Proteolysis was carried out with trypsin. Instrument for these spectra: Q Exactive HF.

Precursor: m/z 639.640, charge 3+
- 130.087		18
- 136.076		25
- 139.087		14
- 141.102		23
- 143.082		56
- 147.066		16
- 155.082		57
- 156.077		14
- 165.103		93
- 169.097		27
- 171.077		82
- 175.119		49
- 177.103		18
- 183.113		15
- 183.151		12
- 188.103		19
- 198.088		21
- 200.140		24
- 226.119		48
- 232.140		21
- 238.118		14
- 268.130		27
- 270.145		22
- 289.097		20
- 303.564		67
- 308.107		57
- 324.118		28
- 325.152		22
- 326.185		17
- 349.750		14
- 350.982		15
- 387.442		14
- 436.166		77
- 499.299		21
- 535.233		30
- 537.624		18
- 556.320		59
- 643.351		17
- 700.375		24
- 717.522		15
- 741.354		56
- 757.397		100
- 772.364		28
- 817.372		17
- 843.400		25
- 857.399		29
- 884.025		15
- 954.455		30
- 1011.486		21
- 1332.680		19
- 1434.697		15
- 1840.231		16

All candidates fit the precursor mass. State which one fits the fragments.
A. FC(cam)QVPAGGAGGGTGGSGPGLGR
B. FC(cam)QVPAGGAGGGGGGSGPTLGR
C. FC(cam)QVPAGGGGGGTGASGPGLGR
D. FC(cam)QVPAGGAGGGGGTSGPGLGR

A. Matched ions (b and y): 11 for A, 6 for B, 9 for C and 9 for D.

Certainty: 99%
Fragment assignments:
  757.397 y9
  436.166 b3
  556.320 y6
  308.107 b2
  175.119 y1
  226.119 int(PAG)
  535.233 b4
  700.375 y8
  1011.486 y13-H2O
  232.140 y2
  499.299 y5
  643.351 y7
  817.372 b8